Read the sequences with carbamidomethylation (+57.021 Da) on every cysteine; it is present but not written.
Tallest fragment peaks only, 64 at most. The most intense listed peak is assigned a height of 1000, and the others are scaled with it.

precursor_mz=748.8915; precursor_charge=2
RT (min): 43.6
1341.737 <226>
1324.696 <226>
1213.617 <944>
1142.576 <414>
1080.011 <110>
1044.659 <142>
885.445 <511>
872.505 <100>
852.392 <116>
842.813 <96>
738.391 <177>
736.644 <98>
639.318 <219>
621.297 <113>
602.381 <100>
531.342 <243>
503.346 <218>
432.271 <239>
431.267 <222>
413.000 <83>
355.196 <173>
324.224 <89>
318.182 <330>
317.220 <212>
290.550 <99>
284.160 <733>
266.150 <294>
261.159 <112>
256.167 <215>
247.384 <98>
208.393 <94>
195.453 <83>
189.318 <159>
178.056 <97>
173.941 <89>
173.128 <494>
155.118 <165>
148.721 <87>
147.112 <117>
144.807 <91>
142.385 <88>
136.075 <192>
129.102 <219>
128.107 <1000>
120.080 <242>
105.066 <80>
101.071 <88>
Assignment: [Acetyl]-LQAGTVFVNTYNK
Confidence: high, 99%
Modified residues: acetylation on the N-terminus
Chemical formula: C68H105N17O21
Cleavages seen: 5 of 12
Protein match: Cytosolic 10-formyltetrahydrofolate dehydrogenase (ALDH1L1, O75891)
Residues: 853-865
Protein's organism: Homo sapiens
Measured neutral mass: 1495.768 Da
Residues whose order the peaks leave open: L1-Q2, G4-V6, F7-Y11
Fragment annotation:
147.112	y(1)
261.159	y(2)
885.445	y(7)
1142.576	y(10)
1213.617	y(11)
284.160	b(2)
355.196	b(3)
129.102	y(1)-18
621.297	y(5)-18
266.150	b(2)-18
128.107	a(1)
256.167	a(2)
101.071	imm(Q)
120.080	imm(F)
136.075	imm(Y)

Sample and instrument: The sample was taken from Homo sapiens. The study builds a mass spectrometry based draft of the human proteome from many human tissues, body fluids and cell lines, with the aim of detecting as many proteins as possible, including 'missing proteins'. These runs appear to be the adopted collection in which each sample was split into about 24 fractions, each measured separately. The digesting enzyme was trypsin. These are HCD spectra.